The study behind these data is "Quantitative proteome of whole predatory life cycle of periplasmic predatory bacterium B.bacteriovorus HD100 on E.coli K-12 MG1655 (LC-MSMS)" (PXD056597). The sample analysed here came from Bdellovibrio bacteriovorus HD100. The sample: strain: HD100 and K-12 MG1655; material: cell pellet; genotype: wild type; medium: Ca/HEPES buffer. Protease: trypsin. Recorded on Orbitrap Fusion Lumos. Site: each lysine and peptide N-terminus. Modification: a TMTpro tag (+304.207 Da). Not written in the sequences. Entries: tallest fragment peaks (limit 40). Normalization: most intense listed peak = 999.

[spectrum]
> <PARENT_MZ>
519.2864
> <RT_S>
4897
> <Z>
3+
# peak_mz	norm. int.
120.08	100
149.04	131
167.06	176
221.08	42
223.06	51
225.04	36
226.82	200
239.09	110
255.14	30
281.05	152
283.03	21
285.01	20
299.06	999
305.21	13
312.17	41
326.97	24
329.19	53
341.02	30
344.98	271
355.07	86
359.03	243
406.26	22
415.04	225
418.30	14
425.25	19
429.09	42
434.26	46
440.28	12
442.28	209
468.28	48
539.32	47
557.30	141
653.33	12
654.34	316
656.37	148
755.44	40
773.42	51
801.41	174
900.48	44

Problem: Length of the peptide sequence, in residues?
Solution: It has 11 residues.

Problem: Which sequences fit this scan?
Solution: YADFVVDLGPR, probability 0.99

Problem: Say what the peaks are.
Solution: 654.34 (b3) | 442.28 (y4) | 801.41 (b4) | 656.37 (y6) | 557.30 (y5) | 120.08 (immonium F) | 329.19 (y3) | 773.42 (a4) | 468.28 (b1) | 539.32 (b2) | 900.48 (b5) | 312.17 (y3-NH3) | 755.44 (y7) | 255.14 (y2-NH3) | 425.25 (y4-NH3) | 305.21 (intact tag) | 440.28 (a1)

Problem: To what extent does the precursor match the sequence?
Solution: From the calculated m/z, 519.2862, an error of +0.4 ppm follows.